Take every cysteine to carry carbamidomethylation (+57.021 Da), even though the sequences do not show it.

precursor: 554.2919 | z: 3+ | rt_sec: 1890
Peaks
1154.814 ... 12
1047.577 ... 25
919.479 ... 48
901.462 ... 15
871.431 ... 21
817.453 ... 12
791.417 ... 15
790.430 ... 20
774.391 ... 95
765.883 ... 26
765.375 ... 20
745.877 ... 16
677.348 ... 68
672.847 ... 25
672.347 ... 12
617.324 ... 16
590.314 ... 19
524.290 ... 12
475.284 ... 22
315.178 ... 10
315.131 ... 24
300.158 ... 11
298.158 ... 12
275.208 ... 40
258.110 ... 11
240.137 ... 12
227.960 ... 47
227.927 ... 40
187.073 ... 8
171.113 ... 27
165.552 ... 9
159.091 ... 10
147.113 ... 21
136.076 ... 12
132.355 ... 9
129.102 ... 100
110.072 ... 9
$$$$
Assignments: y1 +K = 147.113; y2 +K = 275.208; y4 +AE = 475.284; y5 +D = 590.314; y6 +S = 677.348; y7 +L = 790.430; y8 +E = 919.479; y9 +K = 1047.577; y9(2+) = 524.290; y10(2+) +W = 617.324; y12(2+) +EQ = 745.877; y13(2+) +G = 774.391; b2 +LG = 171.113; b3 +E = 300.158; b7 = 871.431; y1-H2O = 129.102; y8-H2O = 901.462; y11-H2O(2+) = 672.347; y11-NH3(2+) = 672.847; y13-H2O(2+) = 765.375; y13-NH3(2+) = 765.883; internal GE = 187.073; internal EQ = 258.110; internal GEQ = 315.131; imm W = 159.091
Candidate peptides: {"LGEQWKELSDAEKK": "confident"}
Modifications: none
Elemental formula: C73H117N19O25
Calculated monoisotopic mass: 1659.8468 Da
Precursor error: +4.3 ppm
Backbone bonds with an ion: 12 of 13
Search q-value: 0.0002
Observed mass: 1659.854 Da

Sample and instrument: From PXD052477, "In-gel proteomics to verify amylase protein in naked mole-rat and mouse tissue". Organisms in this study: Mus musculus and Heterocephalus glaber. Recorded for this sample: extract: in-gel tryptic digest. Protease: trypsin. Instrument = Orbitrap Exploris 480; fragmentation = HCD.